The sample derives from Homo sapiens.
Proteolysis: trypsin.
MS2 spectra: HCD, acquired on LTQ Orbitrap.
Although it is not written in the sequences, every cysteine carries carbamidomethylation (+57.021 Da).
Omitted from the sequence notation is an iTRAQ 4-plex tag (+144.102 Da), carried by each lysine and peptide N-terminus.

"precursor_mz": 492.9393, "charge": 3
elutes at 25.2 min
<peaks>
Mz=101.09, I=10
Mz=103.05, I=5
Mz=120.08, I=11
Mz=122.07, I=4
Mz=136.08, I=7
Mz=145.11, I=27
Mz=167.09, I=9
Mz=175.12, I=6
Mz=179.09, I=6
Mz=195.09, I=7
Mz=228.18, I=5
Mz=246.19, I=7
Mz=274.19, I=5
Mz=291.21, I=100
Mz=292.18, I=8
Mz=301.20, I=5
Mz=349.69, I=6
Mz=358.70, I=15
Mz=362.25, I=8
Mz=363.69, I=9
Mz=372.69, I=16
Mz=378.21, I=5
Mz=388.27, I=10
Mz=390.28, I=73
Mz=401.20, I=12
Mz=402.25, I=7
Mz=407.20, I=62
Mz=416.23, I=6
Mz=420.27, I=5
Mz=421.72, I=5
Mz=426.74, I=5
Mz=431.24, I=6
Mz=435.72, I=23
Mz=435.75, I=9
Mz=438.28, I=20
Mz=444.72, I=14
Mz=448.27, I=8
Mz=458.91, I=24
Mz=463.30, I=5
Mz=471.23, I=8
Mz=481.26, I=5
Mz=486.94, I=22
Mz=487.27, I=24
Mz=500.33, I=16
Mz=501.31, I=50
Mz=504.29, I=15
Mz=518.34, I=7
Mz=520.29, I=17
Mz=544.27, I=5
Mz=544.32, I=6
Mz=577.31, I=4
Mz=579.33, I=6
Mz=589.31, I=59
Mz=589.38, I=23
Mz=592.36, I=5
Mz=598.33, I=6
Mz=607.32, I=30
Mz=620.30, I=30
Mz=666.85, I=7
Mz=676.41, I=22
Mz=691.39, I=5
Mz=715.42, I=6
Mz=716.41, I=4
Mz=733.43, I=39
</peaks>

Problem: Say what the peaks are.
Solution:
imm. F: 120.08
whole tag: 145.11
internal HG-28: 167.09
internal HG: 195.09
y1-17: 274.19
y1: 291.21
b1: 292.18
b5-18^2+: 363.69
b5^2+: 372.69
y2: 390.28
b6^2+: 401.20
b2: 407.20
y7-18^2+: 426.74
b7-18^2+: 435.72
y7^2+: 435.75
b7^2+: 444.72
b8-18^2+: 471.23
prec-18^3+: 486.94
prec-17^3+: 487.27
y3-18: 500.33
y3-17: 501.31
y3: 518.34
b3: 520.29
b9^2+: 544.27
a4: 579.33
b4-18: 589.31
y4: 589.38
b4: 607.32
y5: 676.41
y6-18: 715.42
y6-17: 716.41
y6: 733.43

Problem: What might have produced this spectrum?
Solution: FDLSHGSAQVK
How sure: 99%
Also possible: nothing close

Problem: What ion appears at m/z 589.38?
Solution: The peak at m/z 589.38 is assigned to y4, which represents the last 4 residues (AQVK), charge 1+.

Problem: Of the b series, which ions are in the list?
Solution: b1, b2, b3, b4, b5, b6, b7 and b9.

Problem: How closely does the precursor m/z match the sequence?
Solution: -1.0 ppm, based on a calculated m/z of 492.9398.

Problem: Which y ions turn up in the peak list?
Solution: y1, y2, y3, y4, y5, y6 and y7.